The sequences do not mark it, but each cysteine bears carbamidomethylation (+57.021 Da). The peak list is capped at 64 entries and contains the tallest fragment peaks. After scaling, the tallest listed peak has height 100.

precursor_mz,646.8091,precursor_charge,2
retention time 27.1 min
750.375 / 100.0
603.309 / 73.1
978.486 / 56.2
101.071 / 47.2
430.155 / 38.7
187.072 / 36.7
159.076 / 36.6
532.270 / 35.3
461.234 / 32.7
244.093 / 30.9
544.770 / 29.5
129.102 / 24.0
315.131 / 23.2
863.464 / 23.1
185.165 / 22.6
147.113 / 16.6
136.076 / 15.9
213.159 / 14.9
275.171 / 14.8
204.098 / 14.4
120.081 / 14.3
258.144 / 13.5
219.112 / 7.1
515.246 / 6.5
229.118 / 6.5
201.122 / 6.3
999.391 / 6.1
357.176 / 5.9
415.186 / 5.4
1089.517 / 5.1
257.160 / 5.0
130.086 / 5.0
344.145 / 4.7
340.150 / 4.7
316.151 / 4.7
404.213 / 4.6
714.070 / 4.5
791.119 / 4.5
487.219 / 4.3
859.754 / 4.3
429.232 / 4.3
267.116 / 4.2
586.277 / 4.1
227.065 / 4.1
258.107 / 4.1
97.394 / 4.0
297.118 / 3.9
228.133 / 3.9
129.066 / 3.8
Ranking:
* DAQDLFAAGEQK, 99%
Formula: C55H85N15O21 | Theoretical neutral mass: 1291.6044 Da | Mass error: -0.6 ppm | Bonds covered: 10 of 11 | Source protein: Annexin (NEZAVI_LOCUS11755, A0A9P0HKE9) | Precursor neutral mass: 1291.604 Da
Peak labels: 750.375 y(7); 603.309 y(6); 978.486 y(9); 101.071 Imm-Q; 430.155 b(4); 187.072 b(2); 159.076 a(2); 532.270 y(5); 461.234 y(4); 244.093 QD internal; 544.770 y(10)-18^2; 129.102 y(1)-18; 315.131 b(3); 863.464 y(8); 147.113 y(1); 275.171 y(2); 120.081 Imm-F; 258.144 y(2)-17; 219.112 FA internal; 515.246 y(5)-17; 229.118 DL internal; 201.122 DL-28 internal; 357.176 QDL internal; 1089.517 y(10)-17; 257.160 y(2)-18; 130.086 y(1)-17; 404.213 y(3); 586.277 y(6)-17; 258.107 EQ internal; 297.118 b(3)-18; 129.066 AG internal

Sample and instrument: Species sampled: Nezara viridula. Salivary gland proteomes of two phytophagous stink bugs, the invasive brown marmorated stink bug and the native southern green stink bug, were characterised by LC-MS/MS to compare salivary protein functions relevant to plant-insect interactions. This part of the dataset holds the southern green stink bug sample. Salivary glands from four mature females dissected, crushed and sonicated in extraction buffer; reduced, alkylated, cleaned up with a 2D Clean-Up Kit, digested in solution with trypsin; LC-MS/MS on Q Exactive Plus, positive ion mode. The sample: material: salivary glands; sex and stage: mature female; extract: soluble protein extract, trypsin digest. Peptides were generated by digestion with trypsin. Instrument: Q Exactive Plus.